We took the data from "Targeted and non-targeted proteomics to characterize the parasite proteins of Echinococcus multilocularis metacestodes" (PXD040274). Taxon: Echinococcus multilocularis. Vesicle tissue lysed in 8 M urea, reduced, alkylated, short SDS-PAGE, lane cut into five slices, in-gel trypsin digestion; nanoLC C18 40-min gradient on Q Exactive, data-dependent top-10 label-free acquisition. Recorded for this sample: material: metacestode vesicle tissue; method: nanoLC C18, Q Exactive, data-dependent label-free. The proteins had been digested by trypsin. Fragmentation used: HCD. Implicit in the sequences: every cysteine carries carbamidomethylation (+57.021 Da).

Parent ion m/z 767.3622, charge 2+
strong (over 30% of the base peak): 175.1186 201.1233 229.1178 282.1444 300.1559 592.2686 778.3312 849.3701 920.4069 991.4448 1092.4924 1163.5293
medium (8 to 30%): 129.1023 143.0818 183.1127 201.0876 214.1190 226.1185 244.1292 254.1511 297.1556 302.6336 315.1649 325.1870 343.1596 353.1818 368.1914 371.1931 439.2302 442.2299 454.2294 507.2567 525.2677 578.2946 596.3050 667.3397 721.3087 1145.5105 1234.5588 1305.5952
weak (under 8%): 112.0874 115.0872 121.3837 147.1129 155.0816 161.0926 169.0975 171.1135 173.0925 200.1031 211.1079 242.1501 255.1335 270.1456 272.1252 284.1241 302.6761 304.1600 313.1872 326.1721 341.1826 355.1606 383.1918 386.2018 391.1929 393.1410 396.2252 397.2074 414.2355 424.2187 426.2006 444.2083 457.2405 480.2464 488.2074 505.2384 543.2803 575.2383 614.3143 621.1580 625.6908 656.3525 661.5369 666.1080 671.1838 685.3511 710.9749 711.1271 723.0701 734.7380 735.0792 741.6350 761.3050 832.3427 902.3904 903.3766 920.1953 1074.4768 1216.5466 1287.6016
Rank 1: EVAAATAAAGESNSER [99%]
Calculated monoisotopic mass: 1532.7067 Da; Precursor mass error: +2.1 ppm; Bond coverage: 14 of 15; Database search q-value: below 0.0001; Protein's organism: Echinococcus multilocularis; Measured neutral mass: 1532.710 Da; Order not shown by the fragments: E1-V2
Assignments: 920.4069 is y9, 1092.4924 is y11, 849.3701 is y8, 778.3312 is y7, 991.4448 is y10, 1163.5293 is y12, 282.1444 is b3-H2O, 201.1233 is a2, 300.1559 is b3, 229.1178 is b2, 592.2686 is y5, 175.1186 is y1, 353.1818 is b4-H2O, 371.1931 is b4, 1234.5588 is y13, 525.2677 is b6-H2O, 143.0818 is internal AA, 1305.5952 is y14, 315.1649 is internal AAAT, 226.1185 is internal AAT-H2O, 214.1190 is internal AAA, 244.1292 is internal AAT, 442.2299 is b5, 596.3050 is b7-H2O, 721.3087 is y6, 1145.5105 is y12-H2O, 667.3397 is b8-H2O, 614.3143 is b7, 155.0816 is internal AT-H2O, 211.1079 is b2-H2O, 424.2187 is b5-H2O, 173.0925 is internal AT, 115.0872 is internal AA-CO, 1074.4768 is y11-H2O, 414.2355 is a5, 903.3766 is y9-NH3, 543.2803 is b6, 761.3050 is y7-NH3, 242.1501 is internal VAA, 685.3511 is b8, 200.1031 is internal AAG, 505.2384 is y4, 832.3427 is y8-NH3, 391.1929 is y3, 1216.5466 is y13-H2O, 1287.6016 is y14-H2O, 304.1600 is y2, 488.2074 is y4-NH3, 112.0874 is immonium R-NH3, 171.1135 is internal VA, 575.2383 is y5-NH3, 313.1872 is internal VAAA, 902.3904 is y9-H2O